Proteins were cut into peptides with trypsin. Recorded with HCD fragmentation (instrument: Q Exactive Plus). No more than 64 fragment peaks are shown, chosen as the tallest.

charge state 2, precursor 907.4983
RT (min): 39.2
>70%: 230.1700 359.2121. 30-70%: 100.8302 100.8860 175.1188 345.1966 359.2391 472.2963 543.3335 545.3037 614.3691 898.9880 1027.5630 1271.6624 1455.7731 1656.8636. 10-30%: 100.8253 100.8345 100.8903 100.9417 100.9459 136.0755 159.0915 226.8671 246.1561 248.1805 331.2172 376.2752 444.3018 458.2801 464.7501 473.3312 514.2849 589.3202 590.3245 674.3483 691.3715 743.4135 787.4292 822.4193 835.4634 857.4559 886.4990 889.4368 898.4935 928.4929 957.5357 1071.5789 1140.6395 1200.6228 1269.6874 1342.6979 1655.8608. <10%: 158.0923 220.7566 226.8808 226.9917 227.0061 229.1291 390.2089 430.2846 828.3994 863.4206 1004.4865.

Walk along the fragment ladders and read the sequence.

Precursor m/z 907.4983, charge 2+, neutral mass 1812.982 Da.

Reading the y ions from the C-terminus, with water plus a proton (19.018) as the start:
y1 175.1188: +156.1010 = R
y2 246.1561: +71.0373 = A
y3 359.2391: +113.0830 = L/I
y? 545.3037: +186.0646 = tentatively W, or A + D, or E + G, order unknown
y? 674.3483: +129.0446 = E
y? 787.4292: +113.0809 = L/I
y? 886.4990: +99.0698 = V
y? 957.5357: +71.0367 = A
y? 1071.5789: +114.0432 = N
y? 1200.6228: +129.0439 = E
y? 1271.6624: +71.0396 = A
y? 1342.6979: +71.0355 = A
Subtracting the last y ion from MH+: 471.29 = tentatively E + L/I, after taking off the terminal +229.16, order unknown

Starting from a proton (1.007), the b series reads from the N-terminus:
b1 359.2121: +358.2048 = E with the terminal +229.16
b2 472.2963: +113.0842 = L/I
b3 543.3335: +71.0372 = A
b4 614.3691: +71.0356 = A
b5 743.4135: +129.0444 = E
b6 857.4559: +114.0424 = N
b7 928.4929: +71.0370 = A
b8 1027.5630: +99.0701 = V
b9 1140.6395: +113.0765 = L/I
b10 1269.6874: +129.0479 = E

So far the sequence reads (+229.16)-ELAAENAVLE[186.0646]LAR, with masses in place of the unread parts. Any L could be I.

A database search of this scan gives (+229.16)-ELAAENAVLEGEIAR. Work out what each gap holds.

186.0646 = GE (calculated 186.064)
The peptide's calculated mass is 1812.978 Da.

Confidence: confident, 99%
Fragment matches: 175.1188 y1 +R; 246.1561 y2 +A; 359.2391 y3 +I; 545.3037 y5 +GE; 674.3483 y6 +E; 787.4292 y7 +L; 886.4990 y8 +V; 957.5357 y9 +A; 1071.5789 y10 +N; 1200.6228 y11 +E; 1271.6624 y12 +A; 1342.6979 y13 +A; 359.2121 b1 +(+229.16)-E; 472.2963 b2 +L; 543.3335 b3 +A; 614.3691 b4 +A; 743.4135 b5 +E; 857.4559 b6 +N; 928.4929 b7 +A; 1027.5630 b8 +V; 1140.6395 b9 +L; 1269.6874 b10 +E; 158.0923 y1-NH3; 229.1291 y2-NH3; 331.2172 a1; 444.3018 a2; 898.4935 p-H2O++; 898.9880 p-NH3++; 230.1700 cleaved tag